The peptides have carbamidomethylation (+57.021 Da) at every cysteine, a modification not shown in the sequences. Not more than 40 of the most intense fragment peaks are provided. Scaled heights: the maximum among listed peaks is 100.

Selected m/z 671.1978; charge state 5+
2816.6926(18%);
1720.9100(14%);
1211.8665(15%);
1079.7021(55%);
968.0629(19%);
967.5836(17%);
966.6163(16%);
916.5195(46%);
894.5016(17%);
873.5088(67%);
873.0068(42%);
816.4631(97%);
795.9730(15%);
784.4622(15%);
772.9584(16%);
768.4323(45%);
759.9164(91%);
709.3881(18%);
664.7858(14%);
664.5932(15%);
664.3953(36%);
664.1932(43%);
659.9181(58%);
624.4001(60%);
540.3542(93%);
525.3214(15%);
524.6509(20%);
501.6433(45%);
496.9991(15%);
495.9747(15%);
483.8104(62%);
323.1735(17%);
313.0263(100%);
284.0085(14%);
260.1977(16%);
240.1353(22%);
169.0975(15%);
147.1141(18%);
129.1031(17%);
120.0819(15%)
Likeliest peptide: KGSRTPIIIIPAATTSLITM(ox)LNAKDLLQDLK (high, 90%)
PTMs: oxidation on M20 | Bond coverage: 11 of 30 | Protein: Parafibromin (CDC73, Q6P1J9) | Organism: Homo sapiens | Observed mass: 3350.953 Da
Peak labels:
y14++	816.4631
b10++	540.3542
y13++	759.9164
y15++ isotope	873.5088
b9++	483.8104
b12++	624.4001
b13++	659.9181
b10+	1079.7021
y16++	916.5195
y15++	873.0068
int PAA	240.1353
y1+	147.1141
y12++	709.3881
y1-H2O+	129.1031
b9+	966.6163
y2+	260.1977
y14-CH4SO++	784.4622
b2-NH3+	169.0975
b16-NH3++	795.9730

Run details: The origin of the sample is Homo sapiens. The digesting enzyme was trypsin. Peptide fragmentation: HCD.